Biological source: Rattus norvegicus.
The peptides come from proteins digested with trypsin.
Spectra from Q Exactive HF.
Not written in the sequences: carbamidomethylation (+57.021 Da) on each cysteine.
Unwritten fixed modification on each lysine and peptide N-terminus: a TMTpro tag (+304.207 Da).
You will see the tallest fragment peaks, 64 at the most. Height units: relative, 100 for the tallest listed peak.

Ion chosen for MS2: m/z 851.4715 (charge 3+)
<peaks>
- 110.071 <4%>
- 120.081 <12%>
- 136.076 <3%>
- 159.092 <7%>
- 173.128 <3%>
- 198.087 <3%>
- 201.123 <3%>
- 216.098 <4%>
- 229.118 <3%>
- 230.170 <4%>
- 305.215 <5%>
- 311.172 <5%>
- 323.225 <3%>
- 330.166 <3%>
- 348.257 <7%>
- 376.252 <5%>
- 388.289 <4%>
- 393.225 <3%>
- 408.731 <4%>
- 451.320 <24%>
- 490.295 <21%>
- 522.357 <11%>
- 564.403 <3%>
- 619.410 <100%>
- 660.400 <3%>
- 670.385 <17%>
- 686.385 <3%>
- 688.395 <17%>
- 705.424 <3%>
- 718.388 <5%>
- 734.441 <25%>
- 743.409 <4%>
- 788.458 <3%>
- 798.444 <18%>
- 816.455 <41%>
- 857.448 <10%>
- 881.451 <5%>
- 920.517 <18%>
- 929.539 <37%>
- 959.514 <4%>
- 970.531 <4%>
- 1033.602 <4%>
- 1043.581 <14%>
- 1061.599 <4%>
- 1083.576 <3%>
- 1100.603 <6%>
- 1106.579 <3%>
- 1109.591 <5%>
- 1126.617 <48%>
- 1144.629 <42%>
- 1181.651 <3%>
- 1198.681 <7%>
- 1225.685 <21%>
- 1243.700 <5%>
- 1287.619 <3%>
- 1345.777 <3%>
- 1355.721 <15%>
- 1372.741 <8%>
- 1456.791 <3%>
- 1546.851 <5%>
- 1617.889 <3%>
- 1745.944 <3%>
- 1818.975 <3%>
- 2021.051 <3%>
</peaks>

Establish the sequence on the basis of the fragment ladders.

Neutral mass 2551.393 Da (precursor m/z 851.4715, 3+).

From a start of water plus a proton (19.018), the y ions read from the C-terminal end:
y1 451.320: +432.302 = K(+304.21)
y2 522.357: +71.037 = A
y3 619.410: +97.053 = P
y4 734.441: +115.031 = D
y5 920.517: +186.076 = W
y6 1033.602: +113.085 = L/I
What remains between the final y ion and the whole peptide (MH+)? 1518.80 = residues not identified by this step

b ladder as read from the N-terminus, with a proton (1.007) as the base:
b1 376.252: +375.245 = A with the terminal +304.21
b2 490.295: +114.043 = N
b4 688.395: +198.100 = a gap that could be P + T
b5 816.455: +128.060 = Q
b6 929.539: +113.084 = L/I
b7 1043.581: +114.042 = N
b8 1144.629: +101.048 = T
b9 1243.700: +99.071 = V
b10 1372.741: +129.041 = E
b 1818.975: +446.234 = residues not identified by this step

Across the two ladders, b 1372.741 to the complement of y 1033.602: 147.06 = F

Partial sequence: AN[gap 198.100]QLNTVEFLWDPAK. Mass does not tell L from I, so L stands for either.

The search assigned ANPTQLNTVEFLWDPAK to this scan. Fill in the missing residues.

198.100 = PT (calculated 198.100)
Total: 2551.393 Da calculated, 2551.393 Da from the precursor.

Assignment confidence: confident, 99%
What each peak is:
619.41 → y3
1126.62 → b8-H2O
1144.63 → b8
816.46 → b5
929.54 → b6
734.44 → y4
451.32 → y1
490.30 → b2
1225.69 → b9-H2O
920.52 → y5
798.44 → b5-H2O
688.40 → b4
670.39 → b4-H2O
1355.72 → b10-NH3
1043.58 → b7
120.08 → imm F
522.36 → y2
1372.74 → b10
159.09 → imm W
348.26 → a1
376.25 → b1
305.22 → intact tag
1243.70 → b9
216.10 → int(NT)
1033.60 → y6
229.12 → int(VE)
788.46 → a5
201.12 → int(TV)
198.09 → int(NT-H2O)
1818.98 → b13
173.13 → int(TV-CO)
660.40 → a4
330.17 → int(TVE)